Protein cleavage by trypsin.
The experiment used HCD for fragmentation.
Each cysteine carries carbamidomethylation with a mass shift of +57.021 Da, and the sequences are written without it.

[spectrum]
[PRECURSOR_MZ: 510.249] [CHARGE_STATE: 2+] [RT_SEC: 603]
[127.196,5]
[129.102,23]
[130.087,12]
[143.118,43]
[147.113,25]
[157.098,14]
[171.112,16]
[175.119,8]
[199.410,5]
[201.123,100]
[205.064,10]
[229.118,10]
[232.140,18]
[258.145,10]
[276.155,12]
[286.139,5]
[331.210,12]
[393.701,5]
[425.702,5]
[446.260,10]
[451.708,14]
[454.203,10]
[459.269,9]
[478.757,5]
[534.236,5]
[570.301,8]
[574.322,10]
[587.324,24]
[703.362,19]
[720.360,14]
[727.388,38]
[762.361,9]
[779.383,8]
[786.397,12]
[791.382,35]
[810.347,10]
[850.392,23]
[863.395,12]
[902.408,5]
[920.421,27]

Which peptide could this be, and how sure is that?
1. VGTDIEEEK, probability 95%

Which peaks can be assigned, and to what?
{"129.10": "a2+", "130.09": "y1-NH3+", "147.11": "y1+", "157.10": "b2+", "258.15": "b3+", "276.16": "y2+", "451.71": "y8-H2O++", "534.24": "y4+", "762.36": "y6+", "863.40": "y7+", "902.41": "y8-H2O+", "920.42": "y8+"}
Further peaks fit a co-eluting peptide: DIGM[+15.9949]QQVGR, 2+, precursor 510.25. Ions: y1+ 175.12, b2+ 229.12, y2+ 232.14, b3+ 286.14, y3+ 331.21, y4+ 459.27, y5+ 587.32, y7+ 791.38